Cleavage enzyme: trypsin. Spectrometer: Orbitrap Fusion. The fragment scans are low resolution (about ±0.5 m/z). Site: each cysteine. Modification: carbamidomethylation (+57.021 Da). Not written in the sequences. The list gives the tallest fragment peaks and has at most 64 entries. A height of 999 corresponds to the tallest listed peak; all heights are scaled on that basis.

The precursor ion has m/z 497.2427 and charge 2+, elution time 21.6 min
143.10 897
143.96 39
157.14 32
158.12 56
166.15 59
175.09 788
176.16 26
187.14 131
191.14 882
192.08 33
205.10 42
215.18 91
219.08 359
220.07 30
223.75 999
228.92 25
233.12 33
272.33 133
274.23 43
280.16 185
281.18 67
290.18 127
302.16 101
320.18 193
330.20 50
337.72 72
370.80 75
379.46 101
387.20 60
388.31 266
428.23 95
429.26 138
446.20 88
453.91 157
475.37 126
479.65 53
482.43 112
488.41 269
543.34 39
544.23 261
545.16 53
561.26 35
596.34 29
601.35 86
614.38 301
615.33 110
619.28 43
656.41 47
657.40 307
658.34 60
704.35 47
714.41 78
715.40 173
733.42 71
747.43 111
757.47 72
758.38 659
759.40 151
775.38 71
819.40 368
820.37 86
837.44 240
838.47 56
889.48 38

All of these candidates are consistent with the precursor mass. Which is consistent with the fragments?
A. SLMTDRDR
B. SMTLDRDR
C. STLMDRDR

Answer: B
For the b and y ions, the match counts are 8 for A, 13 for B and 9 for C.

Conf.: firm
Peak labels:
157.14 y1-H2O
158.12 y1-NH3
175.09 y1
191.14 a2
219.08 b2
290.18 y2
302.16 b3-H2O
320.18 b3
337.72 y5^2+
388.31 y6^2+
428.23 y3-H2O
429.26 y3-NH3
446.20 y3
453.91 y7^2+
488.41 prec-H2O^2+
543.34 y4-H2O
544.23 y4-NH3
545.16 y4-NH3 M+1
561.26 y4
656.41 y5-H2O
657.40 y5-NH3
658.34 y5-NH3 M+1
704.35 b6
757.47 y6-H2O
758.38 y6-NH3
759.40 y6-NH3 M+1
775.38 y6
819.40 b7
820.37 b7 M+1
889.48 y7-NH3